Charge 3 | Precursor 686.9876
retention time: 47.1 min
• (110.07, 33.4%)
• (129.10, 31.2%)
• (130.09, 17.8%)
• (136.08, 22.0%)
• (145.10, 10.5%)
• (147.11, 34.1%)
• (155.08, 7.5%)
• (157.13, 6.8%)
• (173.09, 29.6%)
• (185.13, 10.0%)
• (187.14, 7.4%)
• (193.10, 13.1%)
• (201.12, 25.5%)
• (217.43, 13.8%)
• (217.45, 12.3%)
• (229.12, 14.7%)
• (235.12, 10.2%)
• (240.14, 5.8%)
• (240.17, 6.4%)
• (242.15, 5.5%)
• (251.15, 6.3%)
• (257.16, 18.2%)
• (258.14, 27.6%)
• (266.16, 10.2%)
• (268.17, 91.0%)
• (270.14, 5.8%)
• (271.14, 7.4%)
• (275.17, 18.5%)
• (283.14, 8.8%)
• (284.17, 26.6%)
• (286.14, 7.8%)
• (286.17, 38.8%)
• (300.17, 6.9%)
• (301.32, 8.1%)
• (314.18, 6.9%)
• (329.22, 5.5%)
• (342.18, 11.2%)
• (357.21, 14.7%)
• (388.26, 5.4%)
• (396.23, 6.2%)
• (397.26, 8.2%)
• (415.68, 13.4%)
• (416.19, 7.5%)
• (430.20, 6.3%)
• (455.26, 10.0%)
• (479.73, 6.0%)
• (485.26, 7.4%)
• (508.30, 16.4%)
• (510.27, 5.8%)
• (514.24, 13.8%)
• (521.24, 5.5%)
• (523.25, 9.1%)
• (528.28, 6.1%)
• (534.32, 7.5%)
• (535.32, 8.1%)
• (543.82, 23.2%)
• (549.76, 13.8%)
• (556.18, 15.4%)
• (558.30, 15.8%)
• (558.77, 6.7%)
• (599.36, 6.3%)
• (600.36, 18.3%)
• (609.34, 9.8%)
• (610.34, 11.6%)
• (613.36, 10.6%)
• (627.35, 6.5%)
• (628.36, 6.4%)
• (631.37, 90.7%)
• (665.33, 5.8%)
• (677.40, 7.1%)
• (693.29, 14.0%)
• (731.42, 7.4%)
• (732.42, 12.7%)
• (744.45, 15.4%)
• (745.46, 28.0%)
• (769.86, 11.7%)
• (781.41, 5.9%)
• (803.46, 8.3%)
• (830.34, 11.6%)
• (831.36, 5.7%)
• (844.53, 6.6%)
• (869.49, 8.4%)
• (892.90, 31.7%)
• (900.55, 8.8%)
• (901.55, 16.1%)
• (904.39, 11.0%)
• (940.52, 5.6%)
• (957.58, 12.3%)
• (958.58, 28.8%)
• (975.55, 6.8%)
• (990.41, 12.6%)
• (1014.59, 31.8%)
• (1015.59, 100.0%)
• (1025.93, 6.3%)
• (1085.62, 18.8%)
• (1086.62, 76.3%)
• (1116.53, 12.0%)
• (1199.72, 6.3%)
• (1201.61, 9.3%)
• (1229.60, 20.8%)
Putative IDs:
* MHARDFTVSALHGDMDQK	firm
Chemical formula: C86H135N27O28S2; Monoisotopic mass: 2057.9411 Da; Share of listed intensity explained: 23%; Cleavages seen: 9 of 17; Protein match: Eukaryotic initiation factor 4A-II (Eif4a2, P10630); Position in protein: 293-310; Protein's organism: Mus musculus; Observed mass: 2057.941 Da
Fragment annotation: immonium H = 110.07, y1-H2O = 129.10, y1-NH3 = 130.09, y1 = 147.11, y2-H2O = 257.16, y2-NH3 = 258.14, y2 = 275.17, y7++ = 415.68, b7++ = 430.20, b8++ = 479.73, b9-H2O++ = 514.24, y4 = 521.24, b9++ = 523.25, b10-H2O++ = 549.76, b10++ = 558.77, y6 = 693.29, b14++ = 769.86, y7 = 830.34, b16++ = 892.90, b10 = 1116.53, a11 = 1201.61, b11 = 1229.60

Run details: The sample was prepared from Mus musculus. Experimental condition: strain: C57BL/10J; extract: SDS lysate, MED FASP LysC and trypsin digest. The digestion used trypsin. How were the spectra acquired? On Q Exactive HF, using HCD.